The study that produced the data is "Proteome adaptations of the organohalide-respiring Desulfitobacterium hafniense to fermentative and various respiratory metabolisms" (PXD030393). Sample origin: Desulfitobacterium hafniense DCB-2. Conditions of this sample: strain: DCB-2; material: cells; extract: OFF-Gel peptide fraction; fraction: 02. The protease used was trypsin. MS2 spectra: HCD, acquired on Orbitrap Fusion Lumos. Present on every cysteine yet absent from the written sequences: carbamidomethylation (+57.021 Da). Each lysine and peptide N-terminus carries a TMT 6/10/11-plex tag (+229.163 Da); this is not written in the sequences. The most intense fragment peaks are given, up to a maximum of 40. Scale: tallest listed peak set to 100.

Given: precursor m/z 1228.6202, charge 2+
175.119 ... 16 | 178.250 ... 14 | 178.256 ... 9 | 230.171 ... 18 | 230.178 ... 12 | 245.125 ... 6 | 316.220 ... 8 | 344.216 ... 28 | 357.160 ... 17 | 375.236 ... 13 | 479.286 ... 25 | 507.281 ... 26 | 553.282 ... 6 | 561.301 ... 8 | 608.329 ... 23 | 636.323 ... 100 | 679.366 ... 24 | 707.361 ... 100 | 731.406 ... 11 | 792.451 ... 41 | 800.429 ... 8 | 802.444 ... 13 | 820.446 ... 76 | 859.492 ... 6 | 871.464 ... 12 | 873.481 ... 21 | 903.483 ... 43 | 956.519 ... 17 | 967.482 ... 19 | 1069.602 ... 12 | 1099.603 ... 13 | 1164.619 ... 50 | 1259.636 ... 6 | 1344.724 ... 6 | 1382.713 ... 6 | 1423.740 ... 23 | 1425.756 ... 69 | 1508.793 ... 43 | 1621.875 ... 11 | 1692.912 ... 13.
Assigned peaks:
  175.12 y1 +R
  375.24 y3 +LS
  561.30 y5 +GE
  731.41 y7 +GL
  802.44 y8 +A
  873.48 y9 +A
  344.22 b1 +N
  507.28 b2 +Y
  636.32 b3 +E
  707.36 b4 +A
  820.45 b5 +I
  967.48 b6 +M[+15.9949]
  245.13 y2-NH3
  956.52 y10-CH4SO
  1069.60 y11-CH4SO
  1425.76 y14-CH4SO
  903.48 b6-CH4SO
  1099.60 b8-CH4SO
  1259.64 b9-CH4SO
  316.22 a1
  479.29 a2
  608.33 a3
  679.37 a4
  792.45 a5
  357.16 PVC internal
  230.17 intact tag
Potential peptides:
1. NYEAIM[+15.9949]PVCIM[+15.9949]AAGLGELSR | 99%
Precursor mass error: +5.9 ppm
Matched intensity: 77%
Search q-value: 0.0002
Source protein: 3-chloro-4-hydroxyphenylacetate reductive dehalogenase (cprA, P81594)
Protein positions: 272-291
Organism: Desulfitobacterium hafniense
Observed mass: 2455.226 Da